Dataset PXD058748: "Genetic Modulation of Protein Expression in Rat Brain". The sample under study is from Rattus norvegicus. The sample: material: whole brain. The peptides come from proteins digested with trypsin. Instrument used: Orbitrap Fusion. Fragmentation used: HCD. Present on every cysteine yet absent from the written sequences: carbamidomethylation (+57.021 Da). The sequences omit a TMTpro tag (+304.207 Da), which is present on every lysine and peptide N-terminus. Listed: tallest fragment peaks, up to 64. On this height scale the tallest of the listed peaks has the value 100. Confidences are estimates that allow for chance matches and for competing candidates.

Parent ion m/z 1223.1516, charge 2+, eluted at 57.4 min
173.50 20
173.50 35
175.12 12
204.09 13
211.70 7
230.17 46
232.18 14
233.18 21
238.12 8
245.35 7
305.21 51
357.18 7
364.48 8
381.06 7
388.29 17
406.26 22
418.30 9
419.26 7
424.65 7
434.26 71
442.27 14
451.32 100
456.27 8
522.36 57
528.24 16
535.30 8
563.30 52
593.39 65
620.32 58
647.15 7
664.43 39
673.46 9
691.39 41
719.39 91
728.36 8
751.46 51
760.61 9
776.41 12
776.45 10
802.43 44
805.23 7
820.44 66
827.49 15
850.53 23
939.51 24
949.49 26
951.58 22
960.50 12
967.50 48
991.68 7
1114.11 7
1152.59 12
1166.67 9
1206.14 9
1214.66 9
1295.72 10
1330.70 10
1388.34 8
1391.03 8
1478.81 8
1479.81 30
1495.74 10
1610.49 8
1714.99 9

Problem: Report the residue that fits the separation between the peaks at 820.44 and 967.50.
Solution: Subtraction gives 147.06, which matches the residue mass of phenylalanine (F) (147.07).

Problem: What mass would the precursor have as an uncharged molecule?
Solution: 2444.289 Da [(m/z − 1.00728) × 2].

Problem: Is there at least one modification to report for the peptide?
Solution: No, nothing to report.

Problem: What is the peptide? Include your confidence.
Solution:
- EEGVTFPSAGSQTVSAAAK [probable, 90%]

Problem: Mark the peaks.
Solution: {"305.21": "cleaved tag", "406.26": "a1", "434.26": "b1", "451.32": "y1", "522.36": "y2", "528.24": "PSAGSQ internal", "535.30": "a2", "563.30": "b2", "593.39": "y3", "620.32": "b3", "664.43": "y4", "691.39": "a4", "719.39": "b4", "751.46": "y5", "802.43": "b5-H2O", "820.44": "b5", "850.53": "y6", "939.51": "a6", "949.49": "b6-H2O", "951.58": "y7", "967.50": "b6", "1166.67": "y9", "1214.66": "precursor-NH3^2", "1478.81": "y13"}

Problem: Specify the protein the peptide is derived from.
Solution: Signal transducing adapter molecule 2 (Stam2, Q5XHY7), residues 138 to 156.

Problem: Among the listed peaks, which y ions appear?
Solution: y1, y2, y3, y4, y5, y6, y7, y9 and y13.